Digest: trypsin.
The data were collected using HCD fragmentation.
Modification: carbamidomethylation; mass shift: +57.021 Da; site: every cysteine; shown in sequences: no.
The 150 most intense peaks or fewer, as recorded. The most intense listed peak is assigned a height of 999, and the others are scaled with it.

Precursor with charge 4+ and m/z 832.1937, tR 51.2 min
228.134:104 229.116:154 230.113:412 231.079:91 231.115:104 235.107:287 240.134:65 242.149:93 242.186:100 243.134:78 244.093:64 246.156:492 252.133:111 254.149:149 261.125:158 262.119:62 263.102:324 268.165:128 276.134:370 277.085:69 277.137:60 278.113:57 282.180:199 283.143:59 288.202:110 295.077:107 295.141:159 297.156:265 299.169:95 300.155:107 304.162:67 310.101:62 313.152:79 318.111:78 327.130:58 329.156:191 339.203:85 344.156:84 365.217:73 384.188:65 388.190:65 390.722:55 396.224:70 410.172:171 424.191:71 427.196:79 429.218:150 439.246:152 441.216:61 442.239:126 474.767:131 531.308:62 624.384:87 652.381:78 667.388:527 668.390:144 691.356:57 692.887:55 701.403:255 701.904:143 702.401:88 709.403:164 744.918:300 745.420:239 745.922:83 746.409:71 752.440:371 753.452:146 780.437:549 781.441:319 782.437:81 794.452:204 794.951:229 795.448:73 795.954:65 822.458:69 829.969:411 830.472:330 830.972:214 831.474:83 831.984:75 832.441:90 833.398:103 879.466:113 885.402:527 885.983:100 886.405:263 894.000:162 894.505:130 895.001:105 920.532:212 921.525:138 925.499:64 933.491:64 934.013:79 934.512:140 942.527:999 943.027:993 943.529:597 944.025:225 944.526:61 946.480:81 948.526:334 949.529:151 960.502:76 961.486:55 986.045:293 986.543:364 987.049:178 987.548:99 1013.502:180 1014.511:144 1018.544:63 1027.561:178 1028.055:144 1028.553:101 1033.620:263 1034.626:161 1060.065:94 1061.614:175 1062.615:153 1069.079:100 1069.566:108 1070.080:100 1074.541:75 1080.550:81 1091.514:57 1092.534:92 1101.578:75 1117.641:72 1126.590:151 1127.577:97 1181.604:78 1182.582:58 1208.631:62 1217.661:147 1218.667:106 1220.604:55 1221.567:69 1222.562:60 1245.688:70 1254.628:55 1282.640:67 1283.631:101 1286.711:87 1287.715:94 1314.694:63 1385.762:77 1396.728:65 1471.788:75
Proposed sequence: GDRLPLGAPALM[+15.9949]M[+15.9949]SPQAVSPGLVRPDLLHER (prob. 0.99)
PTMs: oxidation on M12 and oxidation on M13 | Calculated mass: 3324.7435 Da | Precursor mass error: +0.7 ppm | Intensity explained: 59% | Precursor neutral mass: 3324.746 Da
Annotated peaks: 240.13 -> APA internal, 242.15 -> LGA internal, 268.17 -> PLG internal, 282.18 -> PAL internal, 295.14 -> SPQ-H2O internal, 297.16 -> PQA internal, 299.17 -> QAV internal, 304.16 -> y2, 313.15 -> SPQ internal, 329.16 -> b3, 339.20 -> PLGA internal, 384.19 -> SPQA internal, 390.72 -> b8²⁺, 396.22 -> PQAV internal, 424.19 -> y3-NH3, 429.22 -> PALM[+15.9949] internal, 439.25 -> b9²⁺, 441.22 -> y3, 442.24 -> b4, 474.77 -> b10²⁺, 531.31 -> b11²⁺, 624.38 -> a6, 652.38 -> b6, 667.39 -> y5, 668.39 -> y5+i, 692.89 -> y12-NH3²⁺, 701.40 -> y12²⁺, 701.90 -> y12²⁺+i, 702.40 -> y12²⁺+2i, 709.40 -> b7, 744.92 -> y13²⁺, 745.42 -> y13²⁺+i, 745.92 -> y13²⁺+2i, 752.44 -> a8, 780.44 -> b8, 781.44 -> b8+i, 794.45 -> y14²⁺, 794.95 -> y14²⁺+i, 795.45 -> y14²⁺+2i, 795.95 -> y14²⁺+3i, 829.97 -> y15²⁺, 830.47 -> y15²⁺+i, 830.97 -> y15²⁺+2i, 831.47 -> y15²⁺+3i, 879.47 -> y7, 894.00 -> y16²⁺, 894.51 -> y16²⁺+i, 895.00 -> y16²⁺+2i, 920.53 -> a10, 934.01 -> y17-NH3²⁺, 934.51 -> y17-NH3²⁺+i, 942.53 -> y17²⁺, 943.03 -> y17²⁺+i, 943.53 -> y17²⁺+2i, 944.03 -> y17²⁺+3i, 948.53 -> b10, 949.53 -> b10+i, 986.05 -> y18²⁺, 986.54 -> y18²⁺+i, 987.05 -> y18²⁺+2i, 987.55 -> y18²⁺+3i, 1018.54 -> y8-NH3, 1033.62 -> a11, 1034.63 -> a11+i, 1061.61 -> b11, 1062.62 -> b11+i, 1208.63 -> b12, 1287.72 -> y11-NH3, 1471.79 -> y13-NH3